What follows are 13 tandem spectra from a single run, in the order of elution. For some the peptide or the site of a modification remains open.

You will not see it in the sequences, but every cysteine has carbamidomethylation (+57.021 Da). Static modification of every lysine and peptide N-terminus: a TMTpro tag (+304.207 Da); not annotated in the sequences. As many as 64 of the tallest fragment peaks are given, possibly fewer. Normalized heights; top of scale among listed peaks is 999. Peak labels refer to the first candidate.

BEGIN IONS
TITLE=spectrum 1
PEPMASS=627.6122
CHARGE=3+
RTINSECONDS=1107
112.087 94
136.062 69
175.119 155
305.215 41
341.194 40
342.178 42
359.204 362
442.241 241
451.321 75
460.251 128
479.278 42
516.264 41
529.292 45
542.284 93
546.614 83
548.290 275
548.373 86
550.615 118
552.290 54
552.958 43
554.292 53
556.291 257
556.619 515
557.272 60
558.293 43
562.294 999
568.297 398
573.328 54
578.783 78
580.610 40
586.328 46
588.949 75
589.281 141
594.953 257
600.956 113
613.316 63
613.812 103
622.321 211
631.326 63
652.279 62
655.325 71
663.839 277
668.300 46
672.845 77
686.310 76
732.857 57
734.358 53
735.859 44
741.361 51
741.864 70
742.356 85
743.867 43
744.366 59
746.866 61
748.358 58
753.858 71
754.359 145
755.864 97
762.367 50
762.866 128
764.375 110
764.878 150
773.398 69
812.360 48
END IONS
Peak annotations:
- 175.119: y(1) +R
- 359.204: y(3) +PS
- 341.194: y(3)-H2O
- 342.178: y(3)-NH3
- 442.241: y(4)-H3PO4
- 557.272: y(5)-H3PO4
- 686.310: y(6)-H3PO4
- 573.328: b(2)-NH3
- 622.321: b(8)-H3PO4^2
- 594.953: precursor-H3PO4^3
- 112.087: R-NH3 immonium
- 305.215: whole tag
Assignment: ERPSS[Phospho]REDT[Phospho]PSR
ID confidence: about even, 45%
Alternatives: ERPS[Phospho]SREDT[Phospho]PSR (about even, 40%)
The doubt is over which residue is modified.

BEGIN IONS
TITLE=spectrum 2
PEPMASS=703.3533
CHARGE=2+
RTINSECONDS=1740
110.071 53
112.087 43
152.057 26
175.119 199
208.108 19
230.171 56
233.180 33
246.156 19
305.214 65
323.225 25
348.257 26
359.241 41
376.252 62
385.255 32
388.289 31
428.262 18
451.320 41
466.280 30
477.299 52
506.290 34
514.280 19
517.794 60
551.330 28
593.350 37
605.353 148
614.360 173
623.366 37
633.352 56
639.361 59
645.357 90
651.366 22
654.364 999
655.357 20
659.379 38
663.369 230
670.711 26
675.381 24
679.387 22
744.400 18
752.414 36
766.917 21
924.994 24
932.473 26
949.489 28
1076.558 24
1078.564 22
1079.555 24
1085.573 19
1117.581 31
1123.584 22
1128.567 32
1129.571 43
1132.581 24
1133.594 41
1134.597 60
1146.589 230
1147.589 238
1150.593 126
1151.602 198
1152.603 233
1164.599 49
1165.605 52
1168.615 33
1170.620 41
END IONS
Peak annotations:
- 175.119: y(1) +R
- 246.156: y(2) +A
- 359.241: y(3) +L
- 376.252: b(1) +A
- 477.299: b(2) +T
- 651.366: b(4) +SS
- 752.414: b(5) +T
- 428.262: y(4)-H3PO4
- 744.400: y(7)-H3PO4
- 932.473: y(9)-H3PO4
- 633.352: b(4)-H2O
- 949.489: b(7)-H3PO4
- 348.257: a(1)
- 623.366: a(4)
- 654.364: precursor-H3PO4^2
- 112.087: R-NH3 immonium
- 305.214: whole tag
Assignment: ATSSTQS[Phospho]LAR
ID confidence: highly likely, 95%

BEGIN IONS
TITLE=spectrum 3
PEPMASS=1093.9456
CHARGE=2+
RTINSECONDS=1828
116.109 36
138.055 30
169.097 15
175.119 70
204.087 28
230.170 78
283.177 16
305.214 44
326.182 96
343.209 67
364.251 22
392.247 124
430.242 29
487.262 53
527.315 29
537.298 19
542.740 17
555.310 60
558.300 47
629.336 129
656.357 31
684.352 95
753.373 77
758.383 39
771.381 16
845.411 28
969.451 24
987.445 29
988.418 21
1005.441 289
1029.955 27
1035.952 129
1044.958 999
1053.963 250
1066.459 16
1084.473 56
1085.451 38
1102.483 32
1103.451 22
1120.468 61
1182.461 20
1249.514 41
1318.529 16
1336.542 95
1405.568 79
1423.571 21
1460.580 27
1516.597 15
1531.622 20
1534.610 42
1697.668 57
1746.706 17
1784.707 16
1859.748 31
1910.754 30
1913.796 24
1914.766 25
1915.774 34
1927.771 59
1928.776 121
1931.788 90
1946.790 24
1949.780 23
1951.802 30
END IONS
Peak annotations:
- 175.119: y(1) +R
- 343.209: y(3) +PA
- 430.242: y(4) +S
- 487.262: y(5) +G
- 558.300: y(6) +A
- 629.336: y(7) +A
- 758.383: y(8) +E
- 845.411: y(9) +S
- 1005.441: y(10) +C
- 1120.468: y(11) +D
- 1249.514: y(12) +E
- 1336.542: y(13) +S
- 392.247: b(1) +S
- 555.310: b(2) +Y
- 684.352: b(3) +E
- 1182.461: b(7)
- 326.182: y(3)-NH3
- 988.418: y(10)-NH3
- 1103.451: y(11)-NH3
- 1318.529: y(13)-H2O
- 1405.568: y(14)-H3PO4
- 1534.610: y(15)-H3PO4
- 1697.668: y(16)-H3PO4
- 537.298: b(2)-H2O
- 753.373: b(4)-H3PO4
- 969.451: b(6)-H3PO4
- 1084.473: b(7)-H3PO4
- 1460.580: b(10)-H3PO4
- 1531.622: b(11)-H3PO4
- 1746.706: b(14)-H3PO4
- 364.251: a(1)
- 527.315: a(2)
- 656.357: a(3)
- 1044.958: precursor-H3PO4^2
- 169.097: internal PA
- 305.214: whole tag
Assignment: SYES[Phospho]SEDCSEAAGSPAR
ID confidence: more likely than not, 70%
Alternatives: SYESS[Phospho]EDCSEAAGSPAR (less likely, 30%)
The doubt is over which residue is modified.

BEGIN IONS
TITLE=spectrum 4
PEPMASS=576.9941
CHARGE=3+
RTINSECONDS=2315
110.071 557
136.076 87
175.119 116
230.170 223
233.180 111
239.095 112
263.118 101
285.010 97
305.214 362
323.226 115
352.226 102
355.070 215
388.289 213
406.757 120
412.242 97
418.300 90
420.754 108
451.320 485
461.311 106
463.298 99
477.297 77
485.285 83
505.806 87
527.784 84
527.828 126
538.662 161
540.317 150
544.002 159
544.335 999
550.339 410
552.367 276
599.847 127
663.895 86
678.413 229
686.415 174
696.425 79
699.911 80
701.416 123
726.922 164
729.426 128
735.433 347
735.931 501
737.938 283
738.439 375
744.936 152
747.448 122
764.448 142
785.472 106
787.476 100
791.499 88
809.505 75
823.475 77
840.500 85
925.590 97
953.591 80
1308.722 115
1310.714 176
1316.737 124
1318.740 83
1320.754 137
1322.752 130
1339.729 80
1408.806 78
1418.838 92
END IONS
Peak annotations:
- 451.320: y(1) +K
- 552.367: y(2) +T
- 461.311: b(1) +R
- 352.226: b(3)^2 +IE
- 840.500: b(4) +H
- 420.754: b(4)^2
- 953.591: b(5) +L
- 477.297: b(5)^2
- 505.806: b(6)^2 +G
- 678.413: y(4)-H3PO4
- 791.499: y(5)-H3PO4
- 686.415: b(3)-NH3
- 823.475: b(4)-NH3
- 412.242: b(4)-NH3^2
- 540.317: b(7)-H3PO4^2
- 925.590: a(5)
- 544.335: precursor-H3PO4^3
- 110.071: H immonium
- 305.214: whole tag
Assignment: RIEHLGS[Phospho]TK
ID confidence: almost certain, 99%

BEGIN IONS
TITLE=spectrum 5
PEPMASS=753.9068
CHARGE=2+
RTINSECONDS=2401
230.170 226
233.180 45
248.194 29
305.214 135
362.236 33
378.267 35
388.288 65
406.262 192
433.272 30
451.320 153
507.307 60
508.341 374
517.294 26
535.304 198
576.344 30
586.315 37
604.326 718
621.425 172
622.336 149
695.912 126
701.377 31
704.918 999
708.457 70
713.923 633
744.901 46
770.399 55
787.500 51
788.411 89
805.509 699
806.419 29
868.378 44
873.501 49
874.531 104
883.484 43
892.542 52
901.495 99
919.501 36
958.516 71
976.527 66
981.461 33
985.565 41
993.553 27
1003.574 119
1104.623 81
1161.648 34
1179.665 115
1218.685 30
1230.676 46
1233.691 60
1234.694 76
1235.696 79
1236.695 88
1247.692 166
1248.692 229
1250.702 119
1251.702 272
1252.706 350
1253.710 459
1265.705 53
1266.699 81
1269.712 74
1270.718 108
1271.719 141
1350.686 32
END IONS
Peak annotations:
- 451.320: y(1) +K
- 508.341: y(2) +G
- 621.425: y(3) +L
- 708.457: y(4) +S
- 805.509: y(5) +P
- 406.262: b(1) +T
- 535.304: b(2) +E
- 787.500: y(5)-H2O
- 874.531: y(6)-H3PO4
- 1003.574: y(7)-H3PO4
- 517.294: b(2)-H2O
- 604.326: b(3)-H3PO4
- 701.377: b(4)-H3PO4
- 788.411: b(5)-H3PO4
- 868.378: b(5)-H2O
- 901.495: b(6)-H3PO4
- 981.461: b(6)-H2O
- 958.516: b(7)-H3PO4
- 378.267: a(1)
- 507.307: a(2)
- 704.918: precursor-H3PO4^2
- 744.901: precursor-H2O^2
- 305.214: whole tag
Assignment: TES[Phospho]PSLGK
ID confidence: almost certain, 99%

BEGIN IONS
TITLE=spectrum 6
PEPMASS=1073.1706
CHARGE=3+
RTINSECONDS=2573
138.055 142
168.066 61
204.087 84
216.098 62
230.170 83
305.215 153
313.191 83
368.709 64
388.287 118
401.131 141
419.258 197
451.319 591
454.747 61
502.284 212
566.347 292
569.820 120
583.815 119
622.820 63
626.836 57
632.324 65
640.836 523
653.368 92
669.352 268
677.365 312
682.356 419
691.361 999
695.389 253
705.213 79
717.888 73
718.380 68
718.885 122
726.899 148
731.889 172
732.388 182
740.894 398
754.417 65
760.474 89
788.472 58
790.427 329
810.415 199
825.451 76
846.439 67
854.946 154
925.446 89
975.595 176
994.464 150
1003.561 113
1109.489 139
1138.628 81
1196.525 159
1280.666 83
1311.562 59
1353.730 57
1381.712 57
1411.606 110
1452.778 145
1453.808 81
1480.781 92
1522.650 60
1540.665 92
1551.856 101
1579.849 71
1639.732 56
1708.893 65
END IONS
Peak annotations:
- 451.319: y(1) +K
- 566.347: y(2) +D
- 695.389: y(3) +E
- 810.415: y(4) +D
- 925.446: y(5) +D
- 788.472: b(4)
- 1003.561: b(6) +TN
- 502.284: b(6)^2
- 583.815: b(7)^2 +Y
- 1280.666: b(8) +N
- 640.836: b(8)^2
- 1381.712: b(9) +T
- 691.361: b(9)^2
- 1480.781: b(10) +V
- 740.894: b(10)^2
- 1579.849: b(11) +V
- 790.427: b(11)^2
- 1708.893: b(12) +E
- 854.946: b(12)^2
- 994.464: y(6)-H3PO4
- 1109.489: y(7)-H3PO4
- 1196.525: y(8)-H3PO4
- 1411.606: y(10)-H3PO4
- 1540.665: y(11)-H3PO4
- 1639.732: y(12)-H3PO4
- 632.324: b(8)-NH3^2
- 682.356: b(9)-H2O^2
- 731.889: b(10)-H2O^2
- 732.388: b(10)-NH3^2
- 846.439: b(12)-NH3^2
- 760.474: a(4)
- 1452.778: a(10)
- 1551.856: a(11)
- 216.098: internal TN
- 305.215: whole tag
Assignment: RNNVTNYNTVVETNSDS[Phospho]DDEDK
ID confidence: highly likely, 85%

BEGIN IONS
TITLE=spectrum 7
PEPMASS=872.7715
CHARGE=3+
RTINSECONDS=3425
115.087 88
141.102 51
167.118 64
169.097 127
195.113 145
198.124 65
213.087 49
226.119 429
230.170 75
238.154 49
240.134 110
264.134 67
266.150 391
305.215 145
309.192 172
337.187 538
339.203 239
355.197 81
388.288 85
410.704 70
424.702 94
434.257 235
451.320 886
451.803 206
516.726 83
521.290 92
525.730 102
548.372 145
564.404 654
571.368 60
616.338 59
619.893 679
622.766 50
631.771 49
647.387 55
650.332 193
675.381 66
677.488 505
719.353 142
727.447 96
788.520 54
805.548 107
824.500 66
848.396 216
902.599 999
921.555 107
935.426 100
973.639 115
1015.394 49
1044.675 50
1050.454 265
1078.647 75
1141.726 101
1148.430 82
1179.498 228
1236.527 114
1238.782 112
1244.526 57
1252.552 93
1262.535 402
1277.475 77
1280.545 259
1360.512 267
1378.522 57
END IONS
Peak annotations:
- 451.320: y(1) +K
- 564.404: y(2) +I
- 677.488: y(3) +L
- 805.548: y(4) +Q
- 902.599: y(5) +P
- 451.803: y(5)^2
- 973.639: y(6) +A
- 1044.675: y(7) +A
- 1141.726: y(8) +P
- 571.368: y(8)^2
- 1238.782: y(9) +P
- 619.893: y(9)^2
- 434.257: b(1) +E
- 521.290: b(2) +S
- 650.332: b(3) +E
- 1148.430: b(7)
- 1277.475: b(8) +E
- 1378.522: b(9) +T
- 788.520: y(4)-NH3
- 719.353: b(4)-H3PO4
- 848.396: b(5)-H3PO4
- 935.426: b(6)-H3PO4
- 1015.394: b(6)-H2O
- 1050.454: b(7)-H3PO4
- 1179.498: b(8)-H3PO4
- 1280.545: b(9)-H3PO4
- 1360.512: b(9)-H2O
- 141.102: internal PA-CO
- 167.118: internal PP-CO
- 169.097: internal PA
- 195.113: internal PP
- 198.124: internal PQ-CO
- 226.119: internal PQ
- 240.134: internal PAA
- 266.150: internal PPA
- 337.187: internal PPAA
- 339.203: internal PQL
- 305.215: whole tag
Assignment: ESES[Phospho]ESDETPPAAPQLIK
ID confidence: almost certain, 98%

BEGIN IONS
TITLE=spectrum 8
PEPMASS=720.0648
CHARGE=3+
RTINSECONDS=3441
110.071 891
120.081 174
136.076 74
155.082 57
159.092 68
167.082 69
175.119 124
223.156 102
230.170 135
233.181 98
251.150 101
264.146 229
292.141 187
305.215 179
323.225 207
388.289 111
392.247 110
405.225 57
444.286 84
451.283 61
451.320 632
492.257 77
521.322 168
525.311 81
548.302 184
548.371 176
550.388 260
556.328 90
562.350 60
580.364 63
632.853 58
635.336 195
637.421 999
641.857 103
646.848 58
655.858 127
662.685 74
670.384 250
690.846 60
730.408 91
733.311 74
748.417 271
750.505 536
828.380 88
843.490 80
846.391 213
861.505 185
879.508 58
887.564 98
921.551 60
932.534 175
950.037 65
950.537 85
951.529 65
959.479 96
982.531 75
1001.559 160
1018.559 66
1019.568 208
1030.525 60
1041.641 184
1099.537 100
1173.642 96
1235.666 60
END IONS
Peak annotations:
- 451.320: y(1) +K
- 550.388: y(2) +V
- 637.421: y(3) +S
- 750.505: y(4) +I
- 887.564: y(5) +H
- 444.286: y(5)^2
- 1041.641: y(7) +PG
- 521.322: y(7)^2
- 392.247: b(1) +S
- 733.311: b(4) +SS[Phospho]S
- 846.391: b(5) +L
- 959.479: b(6) +L
- 556.328: y(8)-NH3^2
- 548.302: b(3)-H3PO4
- 635.336: b(4)-H3PO4
- 748.417: b(5)-H3PO4
- 828.380: b(5)-H2O
- 861.505: b(6)-H3PO4
- 932.534: b(7)-H3PO4
- 1019.568: b(8)-H3PO4
- 1099.537: b(8)-H2O
- 1173.642: b(10)-H3PO4
- 655.858: b(11)-H3PO4^2
- 451.283: a(2)
- 155.082: internal PG
- 223.156: internal HI-CO
- 251.150: internal HI
- 292.141: internal PGH
- 405.225: internal PGHI
- 492.257: internal PGHIS
- 110.071: H immonium
- 305.215: whole tag
Assignment: SSS[Phospho]SLLASPGHISVK
ID confidence: about even, 45%
Alternatives: SS[Phospho]SSLLASPGHISVK (about even, 40%); SSSS[Phospho]LLASPGHISVK (less likely, 5%)
The doubt is over which residue is modified.

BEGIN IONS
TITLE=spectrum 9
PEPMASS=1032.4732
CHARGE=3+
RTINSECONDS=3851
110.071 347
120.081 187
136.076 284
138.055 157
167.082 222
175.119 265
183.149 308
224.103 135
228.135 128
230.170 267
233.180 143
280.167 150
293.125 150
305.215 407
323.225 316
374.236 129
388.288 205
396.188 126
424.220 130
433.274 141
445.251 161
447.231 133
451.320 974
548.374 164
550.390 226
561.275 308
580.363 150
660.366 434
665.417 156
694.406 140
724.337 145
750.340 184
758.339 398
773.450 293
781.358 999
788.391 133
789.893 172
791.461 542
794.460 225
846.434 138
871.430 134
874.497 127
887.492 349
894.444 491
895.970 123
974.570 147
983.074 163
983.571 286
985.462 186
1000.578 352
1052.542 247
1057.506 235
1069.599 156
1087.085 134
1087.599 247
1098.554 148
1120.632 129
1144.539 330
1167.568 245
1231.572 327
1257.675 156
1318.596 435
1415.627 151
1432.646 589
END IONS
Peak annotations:
- 175.119: y(1) +R
- 447.231: y(4) +SNA
- 561.275: y(5) +N
- 724.337: y(6) +Y
- 781.358: y(7) +G
- 894.444: y(8) +L
- 1057.506: y(9) +Y
- 1144.539: y(10) +S
- 1231.572: y(11) +S
- 1318.596: y(12) +S
- 1432.646: y(13) +N
- 758.339: b(4)
- 871.430: b(5) +L
- 985.462: b(6) +N
- 1098.554: b(7) +L
- 1415.627: y(13)-NH3
- 660.366: b(4)-H3PO4
- 773.450: b(5)-H3PO4
- 887.492: b(6)-H3PO4
- 1000.578: b(7)-H3PO4
- 1087.599: b(8)-H3PO4
- 1167.568: b(8)-H2O
- 228.135: internal LN
- 136.076: Y immonium
- 305.215: whole tag
Assignment: S[Phospho]TGQLNLSTS[Phospho]PINSSSYLGYNSNAR
ID confidence: more likely than not, 75%
Alternatives: ST[Phospho]GQLNLSTS[Phospho]PINSSSYLGYNSNAR (less likely, 10%); S[Phospho]TGQLNLST[Phospho]SPINSSSYLGYNSNAR (less likely, 5%)
The doubt is over which residue is modified.

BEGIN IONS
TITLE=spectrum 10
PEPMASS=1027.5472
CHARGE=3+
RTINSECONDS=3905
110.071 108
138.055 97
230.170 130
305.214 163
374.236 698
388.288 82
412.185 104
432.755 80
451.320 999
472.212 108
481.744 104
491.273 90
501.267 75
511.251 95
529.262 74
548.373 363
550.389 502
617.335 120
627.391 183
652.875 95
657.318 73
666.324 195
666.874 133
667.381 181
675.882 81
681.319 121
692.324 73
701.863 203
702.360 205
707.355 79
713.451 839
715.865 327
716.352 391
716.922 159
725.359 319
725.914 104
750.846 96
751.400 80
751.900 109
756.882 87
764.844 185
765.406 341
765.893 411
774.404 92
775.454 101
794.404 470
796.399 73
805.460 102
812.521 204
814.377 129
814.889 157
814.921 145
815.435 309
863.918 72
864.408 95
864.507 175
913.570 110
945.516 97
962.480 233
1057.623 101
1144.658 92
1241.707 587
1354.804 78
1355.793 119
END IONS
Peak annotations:
- 451.320: y(1) +K
- 550.389: y(2) +V
- 713.451: y(3) +Y
- 812.521: y(4) +V
- 913.570: y(5) +T
- 1057.623: y(7) +GS
- 1144.658: y(8) +S
- 1241.707: y(9) +P
- 1354.804: y(10) +L
- 472.212: b(1) +S[Phospho]
- 725.359: b(3) +PR
- 764.844: b(11)^2
- 814.377: b(12)^2 +V
- 863.918: b(13)^2 +V
- 627.391: b(3)-H3PO4
- 707.355: b(3)-H2O
- 962.480: b(6)-H3PO4
- 481.744: b(6)-H3PO4^2
- 666.324: b(10)-H3PO4^2
- 715.865: b(11)-H3PO4^2
- 814.921: b(13)-H3PO4^2
- 529.262: internal PSGSTV
- 305.214: whole tag
Assignment: S[Phospho]PRPAS[Phospho]PASNVVVLPSGSTVYVK
ID confidence: highly likely, 90%

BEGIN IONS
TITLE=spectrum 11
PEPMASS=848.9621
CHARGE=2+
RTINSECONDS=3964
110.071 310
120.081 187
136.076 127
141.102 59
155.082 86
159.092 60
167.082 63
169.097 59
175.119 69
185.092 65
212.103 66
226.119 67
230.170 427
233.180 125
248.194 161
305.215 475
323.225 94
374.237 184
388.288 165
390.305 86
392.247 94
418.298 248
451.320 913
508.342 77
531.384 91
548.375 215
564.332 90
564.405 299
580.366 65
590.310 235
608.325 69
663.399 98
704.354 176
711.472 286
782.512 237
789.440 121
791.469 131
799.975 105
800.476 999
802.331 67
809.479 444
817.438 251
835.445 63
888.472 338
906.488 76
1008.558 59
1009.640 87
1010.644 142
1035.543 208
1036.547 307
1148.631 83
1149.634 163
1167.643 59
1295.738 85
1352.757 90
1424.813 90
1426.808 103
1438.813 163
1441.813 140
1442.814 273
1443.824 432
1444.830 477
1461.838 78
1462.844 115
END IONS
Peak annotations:
- 451.320: y(1) +K
- 564.405: y(2) +L
- 711.472: y(3) +F
- 782.512: y(4) +A
- 1009.640: y(6) +NL
- 392.247: b(1) +S
- 802.331: b(4) +T[Phospho]DN
- 590.310: b(3)-H3PO4
- 704.354: b(4)-H3PO4
- 817.438: b(5)-H3PO4
- 888.472: b(6)-H3PO4
- 1035.543: b(7)-H3PO4
- 1148.631: b(8)-H3PO4
- 799.975: precursor-H3PO4^2
- 120.081: F immonium
- 305.215: whole tag
Assignment: ST[Phospho]DNLAFLK
ID confidence: more likely than not, 70%
Alternatives: S[Phospho]TDNLAFLK (less likely, 30%)
The doubt is over which residue is modified.

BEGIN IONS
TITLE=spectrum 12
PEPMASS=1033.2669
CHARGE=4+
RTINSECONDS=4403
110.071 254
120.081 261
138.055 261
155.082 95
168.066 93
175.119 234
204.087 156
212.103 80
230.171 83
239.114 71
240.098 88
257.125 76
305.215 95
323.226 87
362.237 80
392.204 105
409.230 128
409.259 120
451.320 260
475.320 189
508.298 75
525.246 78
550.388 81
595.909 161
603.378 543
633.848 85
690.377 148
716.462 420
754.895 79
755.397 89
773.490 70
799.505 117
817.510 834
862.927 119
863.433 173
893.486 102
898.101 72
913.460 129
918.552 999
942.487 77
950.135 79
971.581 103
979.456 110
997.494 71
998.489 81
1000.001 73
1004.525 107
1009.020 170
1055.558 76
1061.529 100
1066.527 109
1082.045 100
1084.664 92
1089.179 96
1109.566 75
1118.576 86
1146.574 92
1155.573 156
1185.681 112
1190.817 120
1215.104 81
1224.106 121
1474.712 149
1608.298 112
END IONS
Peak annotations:
- 175.119: y(1) +R
- 409.230: y(3) +PH
- 508.298: y(4) +V
- 918.552: y(8)
- 362.237: b(1) +G
- 475.320: b(2) +L
- 603.378: b(3) +Q
- 716.462: b(4) +L
- 817.510: b(5) +T
- 971.581: b(7) +PG
- 1084.664: b(8) +I
- 392.204: y(3)-NH3
- 1185.681: y(11)-H3PO4
- 893.486: y(16)-H3PO4^2
- 1082.045: y(19)-H3PO4^2
- 1155.573: y(20)-H3PO4^2
- 1224.106: y(21)-H3PO4^2
- 1474.712: y(26)-H3PO4^2
- 1608.298: y(29)-H3PO4^2
- 799.505: b(5)-H2O
- 155.082: internal PG
- 257.125: internal QQ
- 110.071: H immonium
- 120.081: F immonium
- 305.215: whole tag
Assignment: GLQLTPGIGGMQQHFFDDEDRTVPST[Phospho]PTLVVPHR
ID confidence: more likely than not, 70%
Alternatives: GLQLTPGIGGMQQHFFDDEDRTVPS[Phospho]TPTLVVPHR (less likely, 25%)
The doubt is over which residue is modified.

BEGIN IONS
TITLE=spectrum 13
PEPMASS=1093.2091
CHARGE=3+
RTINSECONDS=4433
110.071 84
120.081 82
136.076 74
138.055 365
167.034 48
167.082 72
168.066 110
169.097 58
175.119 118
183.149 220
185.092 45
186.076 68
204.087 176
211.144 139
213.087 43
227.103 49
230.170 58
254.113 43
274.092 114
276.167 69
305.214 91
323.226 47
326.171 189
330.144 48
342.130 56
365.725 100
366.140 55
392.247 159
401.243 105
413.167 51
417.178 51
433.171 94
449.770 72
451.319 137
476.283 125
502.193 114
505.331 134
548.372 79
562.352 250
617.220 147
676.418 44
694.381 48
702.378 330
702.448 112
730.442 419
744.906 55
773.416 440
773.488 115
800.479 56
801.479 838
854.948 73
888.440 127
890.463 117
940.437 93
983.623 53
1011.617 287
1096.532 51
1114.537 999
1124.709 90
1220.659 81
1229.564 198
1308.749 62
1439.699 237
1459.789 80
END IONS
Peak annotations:
- 175.119: y(1) +R
- 276.167: y(2) +T
- 476.283: y(4) +SI
- 702.378: y(6) +PE
- 773.416: y(7) +A
- 888.440: y(8) +D
- 1114.537: y(10) +PE
- 1229.564: y(11) +D
- 1439.699: y(13) +PI
- 392.247: b(1) +S
- 505.331: b(2) +L
- 562.352: b(3) +G
- 730.442: b(5) +PA
- 801.479: b(6) +A
- 1011.617: b(8) +PI
- 1124.709: b(9) +I
- 1096.532: y(10)-H2O
- 1308.749: b(11)-H3PO4
- 702.448: a(5)
- 773.488: a(6)
- 983.623: a(8)
- 169.097: internal PA
- 183.149: internal PI-CO
- 185.092: internal DP-CO
- 211.144: internal PI
- 213.087: internal DP
- 227.103: internal PE
- 326.171: internal DPI
- 342.130: internal DPE
- 413.167: internal PEDA
- 433.171: internal PYGD
- 136.076: Y immonium
- 305.214: whole tag
Assignment: SLGPAAPIIDS[Phospho]PYGDPIDPEDAPESITR
ID confidence: highly likely, 85%
Alternatives: SLGPAAPIIDSPY[Phospho]GDPIDPEDAPESITR (less likely, 5%)
The doubt is over which residue is modified.

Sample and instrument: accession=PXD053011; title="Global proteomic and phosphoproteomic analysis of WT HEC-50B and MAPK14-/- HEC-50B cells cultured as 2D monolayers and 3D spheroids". The sample material stems from Homo sapiens. The study asks how 3D spheroid culture, which mimics malignant peritoneal effusion, changes the proteome and phosphoproteome of high grade endometrial carcinoma cells, and whether the kinase MAPK14 (p38a) is needed for these changes. Wild type and MAPK14 knockout HEC-50B cells were grown as 2D monolayers or 3D spheroids for 12 days in biological triplicate, then TMTpro 16plex labelled and pooled. These runs are the phosphopeptide-enriched fractions of the pooled plex. Sample details: strain: HEC-50B; material: cells; time: 12 days culture; extract: phosphopeptides (Fe-NTA enrichment); mixed conditions: wild type and MAPK14 knockout, 2D monolayer and 3D spheroid; fraction: 2. Protease used: trypsin. Instrument: Orbitrap Exploris 480 (fragmentation by HCD).